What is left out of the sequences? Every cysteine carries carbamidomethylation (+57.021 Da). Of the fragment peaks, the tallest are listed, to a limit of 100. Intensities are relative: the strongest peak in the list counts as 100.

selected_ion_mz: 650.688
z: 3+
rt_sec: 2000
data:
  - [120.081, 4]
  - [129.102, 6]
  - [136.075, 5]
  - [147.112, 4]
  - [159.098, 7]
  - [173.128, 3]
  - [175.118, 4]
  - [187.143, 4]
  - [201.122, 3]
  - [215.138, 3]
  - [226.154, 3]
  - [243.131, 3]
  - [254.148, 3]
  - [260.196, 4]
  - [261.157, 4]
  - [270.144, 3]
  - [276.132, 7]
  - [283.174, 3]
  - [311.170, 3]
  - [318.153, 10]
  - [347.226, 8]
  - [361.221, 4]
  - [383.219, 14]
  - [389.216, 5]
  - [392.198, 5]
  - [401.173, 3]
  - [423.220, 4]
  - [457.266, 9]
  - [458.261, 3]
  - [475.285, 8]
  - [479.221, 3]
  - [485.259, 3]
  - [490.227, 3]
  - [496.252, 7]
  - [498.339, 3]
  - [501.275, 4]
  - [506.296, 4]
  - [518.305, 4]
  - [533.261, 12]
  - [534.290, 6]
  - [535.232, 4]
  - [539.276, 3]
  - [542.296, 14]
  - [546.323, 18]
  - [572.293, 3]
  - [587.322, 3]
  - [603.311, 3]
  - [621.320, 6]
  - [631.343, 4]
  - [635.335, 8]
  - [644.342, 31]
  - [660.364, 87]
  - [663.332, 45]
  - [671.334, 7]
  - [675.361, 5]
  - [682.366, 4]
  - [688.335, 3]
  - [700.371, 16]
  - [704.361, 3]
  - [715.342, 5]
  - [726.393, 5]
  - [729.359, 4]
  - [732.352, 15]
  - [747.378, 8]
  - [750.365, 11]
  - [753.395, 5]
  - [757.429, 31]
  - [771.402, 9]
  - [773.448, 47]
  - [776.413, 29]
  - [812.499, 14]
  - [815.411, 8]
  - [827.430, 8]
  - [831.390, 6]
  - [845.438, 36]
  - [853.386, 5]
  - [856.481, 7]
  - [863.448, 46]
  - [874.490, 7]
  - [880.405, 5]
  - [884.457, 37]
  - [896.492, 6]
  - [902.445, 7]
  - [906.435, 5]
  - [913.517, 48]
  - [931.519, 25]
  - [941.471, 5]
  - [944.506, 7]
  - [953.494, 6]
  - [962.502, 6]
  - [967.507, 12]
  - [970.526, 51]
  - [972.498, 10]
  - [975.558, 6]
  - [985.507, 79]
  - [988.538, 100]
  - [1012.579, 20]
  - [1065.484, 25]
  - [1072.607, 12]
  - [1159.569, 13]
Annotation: 147.112 is y1+ +K; 260.196 is y2+ +L; 347.226 is y3+ +S; 475.285 is y4+ +Q; 546.323 is y5+ +A; 660.364 is y6+ +N; 773.448 is y7+ +I; 874.490 is y8+ +T; 931.519 is y9+ +G; 988.538 is y10+ +G; 534.290 is b4+; 663.332 is b5+ +E; 776.413 is b6+ +I; 863.448 is b7+ +S; 129.102 is y1-H2O+; 458.261 is y4-NH3+; 856.481 is y8-H2O+; 970.526 is y10-H2O+; 700.371 is y14-NH3++; 845.438 is b7-H2O+; 423.220 is b7-H2O++; 944.506 is b8-H2O+; 506.296 is a4+; 635.335 is a5+; 173.128 is int(IS-CO); 187.143 is int(TI-CO); 201.122 is int(IS); 215.138 is int(TI); 243.131 is int(EL); 401.173 is int(NAQS); 485.259 is int(ELEI); 136.075 is immonium Y
Match: KYELEISVGGTINAQSLK (confidence 99%)
Mods: none; Formula: C86H144N22O29; Calculated mass: 1949.0470 Da; Explained intensity: 48%; Bond coverage: 14 of 17; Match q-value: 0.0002; From protein: Citrate synthase (PPAR00522_LOCUS16963, A0A7S0VEM7); Location: 43-60; Observed mass: 1949.042 Da

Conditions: Sample: Polytomella sp. SAG 198.80. Conditions of this sample: strain: SAG 198.80; material: cells; medium: HBP medium with butyrate (1 gC/L); time: exponential growth phase. Proteolytic enzyme: trypsin. Mass spectrometer: Q Exactive HF.